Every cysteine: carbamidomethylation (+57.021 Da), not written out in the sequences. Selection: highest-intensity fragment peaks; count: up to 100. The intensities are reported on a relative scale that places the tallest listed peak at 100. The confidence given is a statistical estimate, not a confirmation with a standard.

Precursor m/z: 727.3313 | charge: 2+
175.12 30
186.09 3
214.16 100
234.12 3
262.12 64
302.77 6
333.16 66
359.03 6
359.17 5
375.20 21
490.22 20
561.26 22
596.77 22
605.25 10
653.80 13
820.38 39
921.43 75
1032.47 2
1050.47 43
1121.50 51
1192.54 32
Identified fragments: 175.12 y1 | 375.20 y3 | 490.22 y4 | 605.25 y5 | 820.38 y7 | 921.43 y8 | 1050.47 y9 | 1121.50 y10 | 561.26 y10++ | 1192.54 y11 | 596.77 y11++ | 653.80 y12++ | 262.12 b2 | 333.16 b3 | 1032.47 y9-H2O | 234.12 a2 | 186.09 internal-NA
Likeliest peptide: FNAAETSKDDAER, 0.99
Molecular formula: C59H92N18O25; Monoisotopic mass: 1452.6481 Da; Error: -0.0 ppm; Share of listed intensity explained: 81%; Bonds covered: 10 of 12; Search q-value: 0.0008

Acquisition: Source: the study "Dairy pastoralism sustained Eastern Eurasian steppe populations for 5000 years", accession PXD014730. Ancient dental calculus from individuals at archaeological sites in the Eastern Eurasian steppe was analysed by shotgun proteomics to detect dietary milk proteins. The aim was to date the onset of ruminant and horse dairying across about 5000 years. Enzymatic digestion was performed using trypsin. These spectra were measured on Q Exactive.